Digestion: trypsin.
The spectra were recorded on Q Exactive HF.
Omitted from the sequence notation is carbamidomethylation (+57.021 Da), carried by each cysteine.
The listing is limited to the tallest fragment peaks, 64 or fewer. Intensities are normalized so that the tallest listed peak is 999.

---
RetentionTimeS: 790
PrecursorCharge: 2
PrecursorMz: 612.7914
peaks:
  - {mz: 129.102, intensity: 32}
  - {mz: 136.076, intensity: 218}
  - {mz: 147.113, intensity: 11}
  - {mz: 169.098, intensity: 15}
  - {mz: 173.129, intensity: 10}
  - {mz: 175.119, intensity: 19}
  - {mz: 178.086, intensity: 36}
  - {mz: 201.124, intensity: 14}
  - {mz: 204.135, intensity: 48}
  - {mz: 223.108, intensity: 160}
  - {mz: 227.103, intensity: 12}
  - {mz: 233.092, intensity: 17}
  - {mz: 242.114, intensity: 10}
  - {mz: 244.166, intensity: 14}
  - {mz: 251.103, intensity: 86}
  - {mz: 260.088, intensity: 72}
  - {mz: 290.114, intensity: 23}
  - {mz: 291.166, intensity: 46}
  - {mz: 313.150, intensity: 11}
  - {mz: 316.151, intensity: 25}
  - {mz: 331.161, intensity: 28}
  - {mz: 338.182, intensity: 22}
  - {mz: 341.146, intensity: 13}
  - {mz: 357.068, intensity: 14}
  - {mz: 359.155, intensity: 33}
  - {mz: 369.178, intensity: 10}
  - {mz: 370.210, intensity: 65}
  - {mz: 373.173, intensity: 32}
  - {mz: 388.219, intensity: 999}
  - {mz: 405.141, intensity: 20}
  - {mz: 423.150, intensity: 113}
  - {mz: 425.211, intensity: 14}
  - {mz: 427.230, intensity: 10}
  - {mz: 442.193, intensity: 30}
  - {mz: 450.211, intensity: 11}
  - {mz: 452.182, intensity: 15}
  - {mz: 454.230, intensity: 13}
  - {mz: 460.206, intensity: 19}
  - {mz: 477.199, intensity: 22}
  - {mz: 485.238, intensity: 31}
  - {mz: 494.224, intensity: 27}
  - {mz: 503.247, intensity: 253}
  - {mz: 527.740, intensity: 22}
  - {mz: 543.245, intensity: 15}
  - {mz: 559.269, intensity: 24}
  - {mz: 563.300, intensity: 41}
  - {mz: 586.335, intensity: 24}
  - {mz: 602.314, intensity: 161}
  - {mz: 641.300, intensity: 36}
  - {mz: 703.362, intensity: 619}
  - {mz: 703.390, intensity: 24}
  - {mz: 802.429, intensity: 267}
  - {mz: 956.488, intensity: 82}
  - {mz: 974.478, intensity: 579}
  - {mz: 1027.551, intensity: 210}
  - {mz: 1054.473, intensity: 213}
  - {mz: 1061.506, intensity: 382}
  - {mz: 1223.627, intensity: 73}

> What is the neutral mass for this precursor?
It is 1223.568 Da, since (m/z − 1.00728) × 2 gives that value.

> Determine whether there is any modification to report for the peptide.
No, none.

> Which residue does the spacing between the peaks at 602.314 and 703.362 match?
Gap 101.048: threonine (T), residue mass 101.048.

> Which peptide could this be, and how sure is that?
YSGDVTVDPSGK
Est. probability: 99%
Competing matches: none

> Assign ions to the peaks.
129.102: y1-H2O
136.076: Y immonium
147.113: y1
173.129: int(VT-CO)
201.124: int(VT)
204.135: y2
223.108: a2
233.092: b2-H2O
242.114: int(PSG)
251.103: b2
260.088: int(SGD)
290.114: b3-H2O
291.166: y3
316.151: int(DVT)
359.155: int(SGDV)
370.210: y4-H2O
373.173: int(GDVT)
388.219: y4
405.141: b4-H2O
423.150: b4
485.238: y5-H2O
503.247: y5
602.314: y6
703.362: y7
802.429: y8
974.478: y10
1061.506: y11

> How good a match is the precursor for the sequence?
Referenced to the computed m/z of 612.7908, the error is +1.0 ppm.

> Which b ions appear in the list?
b2 and b4.

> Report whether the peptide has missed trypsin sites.
No site was missed.

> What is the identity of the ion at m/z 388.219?
m/z 388.219, ion y4, the last 4 residues (PSGK), charge 1+.